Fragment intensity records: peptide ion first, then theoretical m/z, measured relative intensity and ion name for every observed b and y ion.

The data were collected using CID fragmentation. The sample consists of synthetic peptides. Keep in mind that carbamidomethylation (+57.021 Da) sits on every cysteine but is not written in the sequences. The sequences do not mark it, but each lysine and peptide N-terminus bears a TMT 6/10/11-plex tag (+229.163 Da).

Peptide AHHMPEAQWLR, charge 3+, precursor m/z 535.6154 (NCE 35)
288.203;80 (y2)
353.686;60 (b4^2)
402.213;90 (b5^2)
438.266;40 (b2)
450.240;100 (y7^2)
515.761;20 (y8^2)
575.325;30 (b3)
706.366;40 (b4)
899.473;100 (y7)

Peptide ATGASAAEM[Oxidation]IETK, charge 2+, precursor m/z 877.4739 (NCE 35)
376.276;50 (y1)
477.323;100 (y2)
530.314;50 (b4)
606.366;50 (y3)
617.346;50 (b5)
688.383;50 (b6)
759.420;50 (b7)
888.462;50 (b8)
1277.625;50 (b11)

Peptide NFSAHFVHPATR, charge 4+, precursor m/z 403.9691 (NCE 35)
175.119;4 (y1)
222.632;100 (y4^2)
276.167;10 (y2)
291.161;4 (y5^2)
322.175;3 (y8^3)
340.696;2 (y6^2)
345.854;2 (y9^3)
347.204;27 (y3)
390.540;18 (b8^3)
393.708;7 (b5^2)
414.230;7 (y7^2)
422.891;1 (b9^3)
423.888;1 (y11^3)
444.257;29 (y4)
446.570;3 (b10^3)
467.243;9 (b6^2)
480.252;3 (b11^3)
482.759;10 (y8^2)
491.282;3 (b2)
516.777;17 (b7^2)
518.278;6 (y9^2)
578.314;2 (b3)
581.315;3 (y5)
585.306;74 (b8^2)
649.351;1 (b4)
680.384;2 (y6)
933.478;1 (b6)
1032.546;4 (b7)

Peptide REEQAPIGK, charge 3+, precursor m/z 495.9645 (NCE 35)
193.639;3 (b1^2)
217.152;2 (y2^2)
258.161;9 (b2^2)
273.694;5 (y3^2)
322.221;60 (y4^2)
357.739;8 (y5^2)
376.276;33 (y1)
386.271;6 (b1)
386.711;42 (b4^2)
421.768;6 (y6^2)
422.230;63 (b5^2)
433.297;85 (y2)
470.756;50 (b6^2)
486.290;100 (y7^2)
515.314;7 (b2)
527.298;32 (b7^2)
546.381;32 (y3)
550.811;11 (y8^2)
555.809;19 (b8^2)
643.434;62 (y4)
644.357;27 (b3)
714.471;9 (y5)
772.415;6 (b4)
842.530;5 (y6)
843.452;20 (b5)
971.572;1 (y7)

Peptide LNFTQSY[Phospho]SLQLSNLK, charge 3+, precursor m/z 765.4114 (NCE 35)
343.254;4 (b1)
376.276;73 (y1)
402.263;4 (y5^2)
457.297;8 (b2)
466.292;4 (y6^2)
489.360;37 (y2)
522.834;2 (y7^2)
566.350;2 (y8^2)
603.403;31 (y3)
604.366;12 (b3)
687.865;6 (y9^2)
690.435;57 (y4)
705.413;8 (b4)
731.381;6 (y10^2)
795.411;4 (y11^2)
803.519;100 (y5)
833.472;16 (b5)
845.934;4 (y12^2)
920.504;4 (b6)
931.577;10 (y6)
1163.534;8 (b7)
1250.566;6 (b8)
1363.650;10 (b9)
1374.723;4 (y9)
1491.708;4 (b10)